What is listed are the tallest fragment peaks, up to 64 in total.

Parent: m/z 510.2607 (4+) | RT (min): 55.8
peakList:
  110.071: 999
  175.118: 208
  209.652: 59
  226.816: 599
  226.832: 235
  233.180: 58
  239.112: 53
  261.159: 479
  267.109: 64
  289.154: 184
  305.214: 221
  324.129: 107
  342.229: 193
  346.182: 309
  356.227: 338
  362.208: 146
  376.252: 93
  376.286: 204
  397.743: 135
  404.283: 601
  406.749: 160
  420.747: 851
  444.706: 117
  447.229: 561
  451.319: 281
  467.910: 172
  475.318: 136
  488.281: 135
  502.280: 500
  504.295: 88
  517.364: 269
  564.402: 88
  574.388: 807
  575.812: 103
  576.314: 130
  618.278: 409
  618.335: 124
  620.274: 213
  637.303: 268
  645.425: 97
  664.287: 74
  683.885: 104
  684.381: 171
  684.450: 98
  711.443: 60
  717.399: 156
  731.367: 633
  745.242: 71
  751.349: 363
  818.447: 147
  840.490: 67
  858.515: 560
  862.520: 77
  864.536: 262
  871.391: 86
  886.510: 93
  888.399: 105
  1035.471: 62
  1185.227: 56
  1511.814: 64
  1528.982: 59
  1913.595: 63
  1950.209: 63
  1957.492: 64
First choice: (tmtpro)-VIGHEYFHNW(kyn)TGNR, probability 0.90
PTMs: a TMTpro tag on the N-terminus and oxidation to kynurenine on W10
Share of listed intensity explained: 55%
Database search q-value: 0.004
Residues the ladder does not order: G12-N13
Assignments: 175.118 [y1] | 346.182 [y3] | 447.229 [y4] | 637.303 [y5] | 751.349 [y6] | 888.399 [y7] | 444.706 [y7^2+] | 1035.471 [y8] | 664.287 [y10^2+] | 404.283 [b1] | 517.364 [b2] | 574.388 [b3] | 711.443 [b4] | 356.227 [b4^2+] | 840.490 [b5] | 420.747 [b5^2+] | 502.280 [b6^2+] | 575.812 [b7^2+] | 467.910 [b9^3+] | 620.274 [y5-NH3] | 376.286 [a1] | 239.112 [internal-HE-CO] | 267.109 [internal-HE] | 324.129 [internal-GHE] | 110.071 [imm(H)] | 305.214 [tag ion] | 576.314 [b7^2+ isotope]

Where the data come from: Digestion enzyme: trypsin. Instrument for these spectra: Orbitrap Fusion Lumos.